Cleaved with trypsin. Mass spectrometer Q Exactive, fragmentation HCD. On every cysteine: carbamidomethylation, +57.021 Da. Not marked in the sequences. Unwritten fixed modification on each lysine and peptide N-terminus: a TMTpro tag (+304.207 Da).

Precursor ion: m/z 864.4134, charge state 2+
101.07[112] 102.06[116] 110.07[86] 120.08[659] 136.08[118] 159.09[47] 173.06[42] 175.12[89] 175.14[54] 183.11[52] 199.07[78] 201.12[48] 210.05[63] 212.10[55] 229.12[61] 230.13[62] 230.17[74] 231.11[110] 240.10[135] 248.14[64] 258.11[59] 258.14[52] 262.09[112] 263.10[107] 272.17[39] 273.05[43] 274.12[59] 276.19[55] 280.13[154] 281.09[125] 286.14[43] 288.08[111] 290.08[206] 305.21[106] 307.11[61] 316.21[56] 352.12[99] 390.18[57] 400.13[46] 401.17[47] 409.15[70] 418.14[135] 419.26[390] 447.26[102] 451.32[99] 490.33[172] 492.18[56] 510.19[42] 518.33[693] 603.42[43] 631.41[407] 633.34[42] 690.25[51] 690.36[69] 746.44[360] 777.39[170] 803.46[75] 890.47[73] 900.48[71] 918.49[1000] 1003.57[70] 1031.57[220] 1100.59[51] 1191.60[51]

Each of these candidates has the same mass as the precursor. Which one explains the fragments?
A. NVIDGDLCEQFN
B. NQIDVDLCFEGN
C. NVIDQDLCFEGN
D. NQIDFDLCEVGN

A
The number of matched b and y ions is 9 for A, 1 for B, 4 for C and 1 for D.

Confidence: near certain, 99%
Peak annotations: {"b6": 918.49, "b2": 518.33, "imm F": 120.08, "b3": 631.41, "b1": 419.26, "b4": 746.44, "b7": 1031.57, "int CE": 290.08, "a2": 490.33, "y2": 280.13, "int CEQ": 418.14, "int EQ-H2O": 240.10, "imm E": 102.06, "imm Q": 101.07, "int CE-CO": 262.09, "int DGD": 288.08, "y2-NH3": 263.10, "intact tag": 305.21, "b5": 803.46, "b6-H2O": 900.48, "a7": 1003.57, "int ID": 229.12, "int EQ": 258.11, "int LC": 274.12, "y3-H2O": 390.18, "b8": 1191.60, "int ID-CO": 201.12, "int IDGD": 401.17, "int CEQ-H2O": 400.13, "a3": 603.42, "int IDG": 286.14, "int DG": 173.06}